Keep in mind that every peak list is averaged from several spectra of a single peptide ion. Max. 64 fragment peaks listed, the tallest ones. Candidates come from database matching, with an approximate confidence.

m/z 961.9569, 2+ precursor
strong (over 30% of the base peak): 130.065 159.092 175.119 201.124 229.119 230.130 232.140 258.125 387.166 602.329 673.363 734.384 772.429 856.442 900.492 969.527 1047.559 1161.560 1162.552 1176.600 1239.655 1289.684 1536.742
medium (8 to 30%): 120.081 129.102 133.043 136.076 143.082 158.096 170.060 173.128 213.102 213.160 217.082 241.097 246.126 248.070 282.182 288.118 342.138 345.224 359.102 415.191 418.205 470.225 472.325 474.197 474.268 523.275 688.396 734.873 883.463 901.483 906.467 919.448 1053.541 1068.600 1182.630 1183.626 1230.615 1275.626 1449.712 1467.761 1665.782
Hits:
  WAESC(+57.02)LEFQVAQEIGR	almost certain, 99%
Formula: C84H127N23O27S | Calculated mass: 1921.8992 Da | Cleavages seen: 14 of 15 | Source protein: Stationary phase-inducible protein CsiE (csiE, P54901) | Protein positions: 178-193 | Taxon: Escherichia coli
Marked peaks:
| m/z | ion |
|---|---|
| 120.08 | imm(F) |
| 133.04 | imm(C(cam)) |
| 159.09 | imm(W) |
| 175.12 | y1 |
| 217.08 | int. ES |
| 230.13 | a2 |
| 232.14 | y2 |
| 248.07 | int. SC(+57.02) |
| 258.13 | b2 |
| 288.12 | int. AES |
| 345.22 | y3 |
| 387.17 | b3 |
| 474.20 | b4 |
| 474.27 | y4 |
| 602.33 | y5 |
| 673.36 | y6 |
| 772.43 | y7 |
| 883.46 | y8-NH3 |
| 900.49 | y8 |
| 901.48 | y8 M+1 |
| 1047.56 | y9 |
| 1176.60 | y10 |
| 1289.68 | y11 |
| 1449.71 | y12 |
| 1536.74 | y13 |
| 1665.78 | y14 |

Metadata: Species sampled: Escherichia coli. Ions fragmented via HCD.